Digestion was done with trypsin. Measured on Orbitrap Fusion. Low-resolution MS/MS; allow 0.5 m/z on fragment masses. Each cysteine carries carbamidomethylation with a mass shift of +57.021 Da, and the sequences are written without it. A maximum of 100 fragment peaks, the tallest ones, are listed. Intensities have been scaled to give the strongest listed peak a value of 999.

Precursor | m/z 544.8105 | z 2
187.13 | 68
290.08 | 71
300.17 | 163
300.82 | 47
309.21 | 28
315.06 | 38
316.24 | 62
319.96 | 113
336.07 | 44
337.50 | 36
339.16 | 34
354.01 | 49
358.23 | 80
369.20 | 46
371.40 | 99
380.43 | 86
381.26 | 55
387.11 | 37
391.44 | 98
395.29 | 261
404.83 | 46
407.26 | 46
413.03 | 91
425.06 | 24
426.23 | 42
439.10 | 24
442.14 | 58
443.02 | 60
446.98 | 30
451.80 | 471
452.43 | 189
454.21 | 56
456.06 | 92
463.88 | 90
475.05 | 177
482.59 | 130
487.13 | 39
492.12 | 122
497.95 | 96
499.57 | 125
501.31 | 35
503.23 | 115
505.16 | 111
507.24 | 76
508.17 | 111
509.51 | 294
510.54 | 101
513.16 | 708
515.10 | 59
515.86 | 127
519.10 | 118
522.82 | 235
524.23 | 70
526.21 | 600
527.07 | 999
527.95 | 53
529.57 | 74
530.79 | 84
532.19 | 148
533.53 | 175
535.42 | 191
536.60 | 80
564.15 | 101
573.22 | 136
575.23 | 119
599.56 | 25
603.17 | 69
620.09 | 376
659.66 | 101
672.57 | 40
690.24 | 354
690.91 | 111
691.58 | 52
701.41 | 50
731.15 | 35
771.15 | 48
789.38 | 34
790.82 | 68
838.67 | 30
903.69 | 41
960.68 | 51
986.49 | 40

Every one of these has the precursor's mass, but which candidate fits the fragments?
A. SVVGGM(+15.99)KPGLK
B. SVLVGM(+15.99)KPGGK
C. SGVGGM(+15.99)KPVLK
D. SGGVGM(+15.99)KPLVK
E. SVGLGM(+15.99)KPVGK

The answer is B, SVLVGM(+15.99)KPGGK. b and y ions matched: 4 for A, 12 for B, 6 for C, 6 for D and 5 for E.

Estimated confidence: 99%
Ion assignments:
- y9(2+), 451.80
- y7, 690.24
- y8(2+), 395.29
- b3, 300.17
- a4, 371.40
- y4, 358.23
- y8, 789.38